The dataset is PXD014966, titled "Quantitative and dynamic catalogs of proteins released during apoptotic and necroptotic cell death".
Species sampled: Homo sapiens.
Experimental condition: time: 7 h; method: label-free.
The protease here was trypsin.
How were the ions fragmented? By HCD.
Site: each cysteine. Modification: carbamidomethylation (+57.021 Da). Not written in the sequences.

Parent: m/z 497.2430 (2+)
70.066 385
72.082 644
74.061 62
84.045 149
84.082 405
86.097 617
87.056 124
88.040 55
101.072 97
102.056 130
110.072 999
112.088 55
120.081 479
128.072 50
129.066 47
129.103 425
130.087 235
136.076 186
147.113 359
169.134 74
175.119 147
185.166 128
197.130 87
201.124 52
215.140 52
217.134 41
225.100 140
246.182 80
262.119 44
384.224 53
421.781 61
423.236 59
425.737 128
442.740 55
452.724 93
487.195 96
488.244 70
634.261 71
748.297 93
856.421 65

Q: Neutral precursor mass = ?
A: With 1.00728 as the proton mass, (m/z − 1.00728) × 2 = 992.471 Da.

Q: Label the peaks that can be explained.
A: 72.082 -> Imm-V | 84.082 -> Imm-K-NH3 | 87.056 -> Imm-N | 88.040 -> Imm-D | 110.072 -> Imm-H | 120.081 -> Imm-F | 129.103 -> y1-H2O | 130.087 -> y1-NH3 | 147.113 -> y1 | 225.100 -> b2 | 246.182 -> y2 | 262.119 -> int(FN) | 487.195 -> b4 | 488.244 -> prec-H2O 2+ | 634.261 -> b5 | 748.297 -> b6 | 856.421 -> y7

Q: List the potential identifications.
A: HSDFFNVK
Chance of being right: 99%

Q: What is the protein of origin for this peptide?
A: Small ribosomal subunit protein uS2m (MRPS2, Q9Y399), residues 69 to 76.

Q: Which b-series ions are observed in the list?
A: b2, b4, b5 and b6.

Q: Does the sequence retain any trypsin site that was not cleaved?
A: Count: 0.

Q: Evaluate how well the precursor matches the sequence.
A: That is an error of -0.1 ppm, since the calculated m/z is 497.2431.